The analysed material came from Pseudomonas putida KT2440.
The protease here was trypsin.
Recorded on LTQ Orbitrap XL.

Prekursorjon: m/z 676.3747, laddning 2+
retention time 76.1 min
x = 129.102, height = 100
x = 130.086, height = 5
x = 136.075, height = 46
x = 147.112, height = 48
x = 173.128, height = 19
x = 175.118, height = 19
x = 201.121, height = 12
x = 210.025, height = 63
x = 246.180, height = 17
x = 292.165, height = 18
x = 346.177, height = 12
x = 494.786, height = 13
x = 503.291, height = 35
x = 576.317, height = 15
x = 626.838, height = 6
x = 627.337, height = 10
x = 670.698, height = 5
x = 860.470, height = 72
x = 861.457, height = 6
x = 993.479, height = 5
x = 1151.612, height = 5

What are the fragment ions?
129.102 = y1-H2O; 130.086 = y1-NH3; 136.075 = immonium Y; 147.112 = y1; 173.128 = a2; 201.121 = b2; 246.180 = y2; 292.165 = YK internal; 346.177 = b3-H2O; 494.786 = y9^2; 576.317 = y10^2; 626.838 = y11^2; 860.470 = y8; 993.479 = b9; 1151.612 = y10

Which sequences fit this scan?
VTYKSEGVEIVK
Reliability: 99%

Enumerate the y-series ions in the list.
y1, y2, y8, y9, y10 and y11.

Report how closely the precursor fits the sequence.
Using the theoretical m/z of 676.3770, one obtains an error of -3.4 ppm.

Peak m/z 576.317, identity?
m/z 576.317 is labelled y10^2, which refers to the last 10 residues (YKSEGVEIVK), charge 2+.